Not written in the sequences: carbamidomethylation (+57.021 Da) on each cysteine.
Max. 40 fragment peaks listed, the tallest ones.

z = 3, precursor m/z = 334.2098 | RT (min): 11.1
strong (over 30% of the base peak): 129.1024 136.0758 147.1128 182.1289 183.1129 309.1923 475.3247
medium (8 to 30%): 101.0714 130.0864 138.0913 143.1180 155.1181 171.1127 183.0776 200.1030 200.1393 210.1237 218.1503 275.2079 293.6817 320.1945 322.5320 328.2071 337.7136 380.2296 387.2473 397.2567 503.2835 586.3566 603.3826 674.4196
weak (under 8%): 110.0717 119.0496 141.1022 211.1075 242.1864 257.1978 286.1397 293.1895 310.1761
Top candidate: QVVAQSLKK (0.99)
PTMs: none; Chemical formula: C44H81N13O13; Monoisotopic mass: 999.6077 Da; Precursor error: -0.1 ppm; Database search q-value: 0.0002; Measured neutral mass: 999.608 Da
Annotation:
m/z 101.0714: a1
m/z 129.1024: y1-H2O
m/z 130.0864: y1-NH3
m/z 143.1180: internal-VA-CO
m/z 147.1128: y1
m/z 171.1127: internal-VA
m/z 200.1030: internal-AQ
m/z 200.1393: a2
m/z 210.1237: b2-H2O
m/z 211.1075: b2-NH3
m/z 242.1864: internal-LK
m/z 257.1978: y2-H2O
m/z 275.2079: y2
m/z 293.1895: y5-H2O++
m/z 293.6817: y5-NH3++
m/z 309.1923: b3-H2O
m/z 310.1761: b3-NH3
m/z 328.2071: p-H2O+++
m/z 337.7136: y6++
m/z 380.2296: b4-H2O
m/z 387.2473: y7++
m/z 475.3247: y4
m/z 586.3566: y5-NH3
m/z 603.3826: y5
m/z 674.4196: y6

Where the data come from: organism=Salmo salar. Experimental condition: material: blood serum. Peptides were produced with trypsin as the protease. Fragmentation was carried out by HCD, with Q Exactive as the instrument.